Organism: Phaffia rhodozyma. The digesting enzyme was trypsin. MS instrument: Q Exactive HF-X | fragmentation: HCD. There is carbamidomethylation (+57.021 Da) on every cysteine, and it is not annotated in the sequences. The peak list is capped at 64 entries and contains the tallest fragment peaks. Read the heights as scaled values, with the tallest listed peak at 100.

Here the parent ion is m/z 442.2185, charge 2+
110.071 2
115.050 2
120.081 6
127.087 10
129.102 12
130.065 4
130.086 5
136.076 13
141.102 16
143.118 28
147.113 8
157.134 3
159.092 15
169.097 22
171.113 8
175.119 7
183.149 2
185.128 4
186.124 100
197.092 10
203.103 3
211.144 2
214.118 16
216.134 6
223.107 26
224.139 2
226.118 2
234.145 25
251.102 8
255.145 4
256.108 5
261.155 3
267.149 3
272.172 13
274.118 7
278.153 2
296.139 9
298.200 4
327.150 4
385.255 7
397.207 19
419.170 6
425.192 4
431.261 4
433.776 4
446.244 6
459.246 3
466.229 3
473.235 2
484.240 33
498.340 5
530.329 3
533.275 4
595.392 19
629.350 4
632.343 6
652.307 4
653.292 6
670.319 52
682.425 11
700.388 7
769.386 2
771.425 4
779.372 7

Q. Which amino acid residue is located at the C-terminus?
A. It is lysine (K).

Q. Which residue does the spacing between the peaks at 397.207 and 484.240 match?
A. Gap 87.033: serine (S), residue mass 87.032.

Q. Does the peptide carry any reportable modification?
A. No, none to report.

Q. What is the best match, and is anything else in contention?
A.
* NVWSYSK (prob. 99%)

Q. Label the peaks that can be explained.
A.
  129.102 y1-H2O
  130.086 y1-NH3
  136.076 imm Y
  147.113 y1
  159.092 imm W
  186.124 a2
  197.092 b2-NH3
  214.118 b2
  216.134 y2-H2O
  223.107 internal SY-CO
  234.145 y2
  251.102 internal SY
  256.108 internal WS-H2O
  274.118 internal WS
  327.150 y5-NH3²⁺
  397.207 y3
  466.229 y4-H2O
  484.240 y4
  652.307 y5-H2O
  653.292 y5-NH3
  670.319 y5
  769.386 y6

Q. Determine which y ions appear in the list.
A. y1, y2, y3, y4, y5 and y6.

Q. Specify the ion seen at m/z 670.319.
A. The peak at m/z 670.319 is assigned to y5, which represents the last 5 residues (WSYSK), charge 1+.